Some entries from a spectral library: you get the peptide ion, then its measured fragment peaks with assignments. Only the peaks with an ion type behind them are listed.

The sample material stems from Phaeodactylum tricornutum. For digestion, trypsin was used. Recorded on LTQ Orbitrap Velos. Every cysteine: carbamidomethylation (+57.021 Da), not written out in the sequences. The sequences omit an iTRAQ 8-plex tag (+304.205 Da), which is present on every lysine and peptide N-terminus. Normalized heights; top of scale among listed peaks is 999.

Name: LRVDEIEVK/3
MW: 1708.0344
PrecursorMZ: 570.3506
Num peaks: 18
394.748 916 b4 2+
451.315 586 y1
459.270 574 b5 2+
515.812 286 b6 2+
550.384 327 y2
557.368 77 b2-NH3
564.347 148 precursor-H2O 3+
580.332 999 b7 2+
629.868 232 b8 2+
679.426 257 y3
788.490 90 b4
792.508 81 y4
900.504 151 b5-NH3
917.533 146 b5
921.553 154 y5
1030.614 85 b6
1159.659 262 b7
1258.724 106 b8
Conf.: 0.99